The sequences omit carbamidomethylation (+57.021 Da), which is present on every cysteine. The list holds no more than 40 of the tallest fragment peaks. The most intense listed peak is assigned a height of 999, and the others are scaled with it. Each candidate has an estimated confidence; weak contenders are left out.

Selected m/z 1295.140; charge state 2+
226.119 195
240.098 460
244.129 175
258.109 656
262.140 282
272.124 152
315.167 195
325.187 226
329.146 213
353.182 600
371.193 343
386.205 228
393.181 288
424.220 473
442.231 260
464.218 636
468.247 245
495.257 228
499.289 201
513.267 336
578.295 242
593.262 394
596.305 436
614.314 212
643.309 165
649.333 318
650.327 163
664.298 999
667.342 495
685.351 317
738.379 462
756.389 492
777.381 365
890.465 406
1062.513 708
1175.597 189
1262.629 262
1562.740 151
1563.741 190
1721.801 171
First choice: EQIAATAAISAGDQSIGDLIAEAMDK
Estimated confidence: high, 99%
Formula: C108H181N29O42S | Matched intensity: 84% | Cleavages seen: 18 of 25 | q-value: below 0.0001 | Protein match: Chaperonin GroEL 2 (groEL2, P9WPE7) | Protein's organism: Mycobacterium tuberculosis | Measured neutral mass: 2588.265 Da
Peak identities: 664.30 [y6] | 1062.51 [y10] | 258.11 [b2] | 464.22 [y4] | 353.18 [b3-H2O] | 667.34 [b7-H2O] | 756.39 [b8] | 424.22 [b4-H2O] | 738.38 [b8-H2O] | 240.10 [b2-H2O] | 596.31 [b6-H2O] | 890.47 [y8] | 593.26 [y5] | 777.38 [y7] | 371.19 [b3] | 513.27 [b5] | 685.35 [b7] | 393.18 [y3] | 262.14 [y2] | 1262.63 [y12] | 442.23 [b4] | 386.21 [internal-QSIG] | 495.26 [b5-H2O] | 614.31 [b6] | 315.17 [internal-AATA] | 1563.74 [y15 isotope] | 1175.60 [y11] | 244.13 [y2-H2O] | 272.12 [internal-AEA] | 1562.74 [y15]

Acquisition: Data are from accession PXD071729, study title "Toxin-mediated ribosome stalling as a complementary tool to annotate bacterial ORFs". Organism of origin: Mycobacterium tuberculosis H37Rv. Proteins were proteolysed with trypsin. The mass spectrometer used for acquisition was Orbitrap Eclipse.